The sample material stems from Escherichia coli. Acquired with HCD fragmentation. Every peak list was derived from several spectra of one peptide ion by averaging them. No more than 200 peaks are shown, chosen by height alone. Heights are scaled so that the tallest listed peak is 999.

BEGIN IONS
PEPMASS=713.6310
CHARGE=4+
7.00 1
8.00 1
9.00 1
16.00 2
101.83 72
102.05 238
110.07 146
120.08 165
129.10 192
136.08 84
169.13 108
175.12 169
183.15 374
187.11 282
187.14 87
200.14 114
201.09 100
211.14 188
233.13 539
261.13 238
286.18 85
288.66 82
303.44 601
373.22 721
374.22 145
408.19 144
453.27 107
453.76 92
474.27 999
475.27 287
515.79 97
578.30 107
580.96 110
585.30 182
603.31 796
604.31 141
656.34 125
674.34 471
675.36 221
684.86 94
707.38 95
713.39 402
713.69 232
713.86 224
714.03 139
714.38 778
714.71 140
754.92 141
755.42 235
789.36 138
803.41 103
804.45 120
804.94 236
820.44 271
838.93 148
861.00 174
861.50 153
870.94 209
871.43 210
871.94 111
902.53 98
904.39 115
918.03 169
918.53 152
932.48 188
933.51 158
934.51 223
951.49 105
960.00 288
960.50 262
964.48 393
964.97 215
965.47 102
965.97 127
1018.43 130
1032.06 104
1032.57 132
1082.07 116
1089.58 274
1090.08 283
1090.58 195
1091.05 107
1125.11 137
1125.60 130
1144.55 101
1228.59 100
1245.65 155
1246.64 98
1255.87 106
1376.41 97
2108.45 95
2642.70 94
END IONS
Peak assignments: 175.12 is y1+ +R, 373.22 is y3+ +PT, 187.11 is y3++, 474.27 is y4+ +T, 603.31 is y5+ +E, 674.34 is y6+ +A, 789.36 is y7+ +D, 904.39 is y8+ +D, 1018.43 is y9+ +N, 960.00 is y17++, 261.13 is b2+ +M[+15.9949]I, 408.19 is b3+ +F, 578.30 is b5+ +GL, 820.44 is b7+ +KN, 933.51 is b8+ +I, 515.79 is b9++ +P, 754.92 is b13++, 804.45 is b14++ +V, 861.00 is b15++ +L, 1032.06 is b18++ +LND, 1089.58 is b19++ +D, 1125.11 is b20++ +A, 585.30 is y5-H2O+, 656.34 is y6-H2O+, 951.49 is y17-NH3++, 803.41 is b7-NH3+, 233.13 is a2+, 183.15 is int. IP-CO, 201.09 is int. AE, 211.14 is int. IP, 102.05 is E immonium, 110.07 is H immonium, 120.08 is F immonium, 374.22 is y3+ isotope, 475.27 is y4+ isotope, 604.31 is y5+ isotope, 755.42 is b13++ isotope, 861.50 is b15++ isotope, 960.50 is y17++ isotope, 1032.57 is b18++ isotope, 1090.08 is b19++ isotope, 1090.58 is b19++ 2nd isotope, 1125.60 is b20++ isotope
Top candidate: M[+15.9949]IFGLKNIPVELHVLLNDDAETPTR
Probability correct: 99%
Molecular formula: C127H207N33O39S
Theoretical neutral mass: 2850.4950 Da
Matched intensity: 57%
Backbone bonds with an ion: 17 of 24
Protein match: Glutaredoxin 2 (grxB, P0AC59)
Location: 17-41
Protein's organism: Escherichia coli
Order taken from the database: M1-I2, G4-L5, K6-N7, V10-H13, P23-T24